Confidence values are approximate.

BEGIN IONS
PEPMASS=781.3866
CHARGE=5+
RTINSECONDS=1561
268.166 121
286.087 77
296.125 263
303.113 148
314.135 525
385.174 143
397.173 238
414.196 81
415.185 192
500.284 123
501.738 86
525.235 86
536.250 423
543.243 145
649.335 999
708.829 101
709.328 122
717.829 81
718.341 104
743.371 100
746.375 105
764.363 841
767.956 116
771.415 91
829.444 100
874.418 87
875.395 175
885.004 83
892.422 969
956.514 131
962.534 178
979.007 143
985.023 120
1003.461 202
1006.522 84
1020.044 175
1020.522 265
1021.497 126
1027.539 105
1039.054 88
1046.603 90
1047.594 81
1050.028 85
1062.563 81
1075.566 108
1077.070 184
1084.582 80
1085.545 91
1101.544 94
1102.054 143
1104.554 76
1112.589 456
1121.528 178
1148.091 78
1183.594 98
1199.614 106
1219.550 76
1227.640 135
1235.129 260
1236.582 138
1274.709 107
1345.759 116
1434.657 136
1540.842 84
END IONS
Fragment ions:
ion	m/z
int. PVA	268.166
b3-NH3	286.087
int. PTD-H2O	296.125
b3	303.113
int. PTD	314.135
int. APTD	385.174
int. PTDT	415.185
int. IRTE	500.284
y8-H2O++	501.738
y4	536.250
int. PTDTQ	543.243
y5	649.335
y12-H2O++	708.829
y12-H2O++ iso1	709.328
y12++	717.829
y6	764.363
y7-H2O	874.418
y7-NH3	875.395
y7	892.422
y8-NH3	1003.461
b20++	1101.544
b20++ iso1	1102.054
y9	1121.528
b22++	1199.614
b23++	1235.129
y12	1434.657
Possible identities:
1) NMGQDGVNLGGKIRHKEGYFPVAPTDTQQDIRTEM (prob. 0.90)
Formula: C166H264N50O55S2
Mass error: +3.2 ppm
Share of listed intensity explained: 59%
Bonds covered: 9 of 34
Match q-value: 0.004
Organism: Nitrospira moscoviensis
Observed mass: 3901.897 Da
Specificity: one end was not made by the enzyme
Order not shown by the fragments: N1-G3, Q4-F20, P21-V22, P24-D26, T27-Q28, R32-M35

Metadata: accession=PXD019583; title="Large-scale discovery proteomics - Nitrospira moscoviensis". Sample source (organism): Nitrospira moscoviensis. The sample: strain: M-1; genome: NZ_CP011801.1; material: cells; medium: NOB mineral salts medium with nitrite; setting: membrane bioreactor, steady state; extract: membrane protein fraction (DDM solubilised). Digestion of the proteins employed chymotrypsin. The instrument in this experiment was Q Exactive.